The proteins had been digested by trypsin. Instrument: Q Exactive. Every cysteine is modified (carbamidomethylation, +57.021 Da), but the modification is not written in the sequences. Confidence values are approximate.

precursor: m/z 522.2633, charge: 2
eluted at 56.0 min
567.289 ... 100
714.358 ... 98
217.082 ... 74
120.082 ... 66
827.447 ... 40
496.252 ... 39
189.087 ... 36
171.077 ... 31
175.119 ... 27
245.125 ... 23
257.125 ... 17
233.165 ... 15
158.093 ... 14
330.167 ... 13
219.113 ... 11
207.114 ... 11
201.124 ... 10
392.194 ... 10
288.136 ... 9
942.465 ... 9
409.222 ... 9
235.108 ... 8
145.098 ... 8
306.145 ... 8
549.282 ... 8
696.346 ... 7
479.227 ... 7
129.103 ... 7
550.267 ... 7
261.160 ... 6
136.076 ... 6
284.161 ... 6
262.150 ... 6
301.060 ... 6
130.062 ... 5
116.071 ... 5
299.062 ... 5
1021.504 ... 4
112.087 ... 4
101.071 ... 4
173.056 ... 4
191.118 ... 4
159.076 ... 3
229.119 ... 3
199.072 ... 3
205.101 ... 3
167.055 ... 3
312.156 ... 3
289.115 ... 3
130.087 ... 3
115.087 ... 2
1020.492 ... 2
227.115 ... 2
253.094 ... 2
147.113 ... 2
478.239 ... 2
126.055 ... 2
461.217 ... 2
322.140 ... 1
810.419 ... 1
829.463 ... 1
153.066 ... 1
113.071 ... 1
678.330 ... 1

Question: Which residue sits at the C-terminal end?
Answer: R, that is, arginine.

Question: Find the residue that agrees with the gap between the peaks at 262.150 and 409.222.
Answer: Difference 147.072, in line with phenylalanine (F) (residue mass 147.068).

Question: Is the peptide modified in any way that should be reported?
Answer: No.

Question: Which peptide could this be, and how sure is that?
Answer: TDLFASFSR
Chance of being right: 0.99
Competing matches: none

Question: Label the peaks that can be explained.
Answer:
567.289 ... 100 y5
714.358 ... 98 y6
217.082 ... 74 b2
120.082 ... 66 imm. F
827.447 ... 40 y7
496.252 ... 39 y4
189.087 ... 36 a2
171.077 ... 31 ?
175.119 ... 27 y1
245.125 ... 23 y2-NH3
257.125 ... 17 ?
233.165 ... 15 int. LF-CO
158.093 ... 14 y1-NH3
330.167 ... 13 b3
219.113 ... 11 int. FA
207.114 ... 11 int. SF-CO
201.124 ... 10 int. DL-CO
392.194 ... 10 y3-NH3
288.136 ... 9 int. FAS-H2O
942.465 ... 9 y8
409.222 ... 9 y3
235.108 ... 8 int. SF
145.098 ... 8 ?
306.145 ... 8 int. FAS
549.282 ... 8 y5-H2O
696.346 ... 7 y6-H2O
479.227 ... 7 y4-NH3
129.103 ... 7 ?
550.267 ... 7 y5-NH3
261.160 ... 6 int. LF
136.076 ... 6 ?
284.161 ... 6 ?
262.150 ... 6 y2
301.060 ... 6 ?
130.062 ... 5 ?
116.071 ... 5 ?
299.062 ... 5 ?
1021.504 ... 4 ?
112.087 ... 4 imm. R-NH3
101.071 ... 4 ?
173.056 ... 4 ?
191.118 ... 4 int. FA-CO
159.076 ... 3 int. AS
229.119 ... 3 int. DL
199.072 ... 3 b2-H2O
205.101 ... 3 ?
167.055 ... 3 ?
312.156 ... 3 b3-H2O
289.115 ... 3 ?
130.087 ... 3 ?
115.087 ... 2 ?
1020.492 ... 2 ?
227.115 ... 2 ?
253.094 ... 2 ?
147.113 ... 2 ?
478.239 ... 2 y4-H2O
126.055 ... 2 ?
461.217 ... 2 ?
322.140 ... 1 int. SFS
810.419 ... 1 y7-NH3
829.463 ... 1 ?
153.066 ... 1 ?
113.071 ... 1 ?
678.330 ... 1 ?

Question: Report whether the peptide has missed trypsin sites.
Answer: No missed cleavages.

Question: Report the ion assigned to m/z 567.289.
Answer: Peak m/z 567.289 -> y5: the last 5 residues (ASFSR), charge 1+.

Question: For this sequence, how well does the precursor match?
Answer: Expected m/z 522.2615; deviation +3.5 ppm.

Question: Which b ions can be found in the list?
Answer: b2 and b3.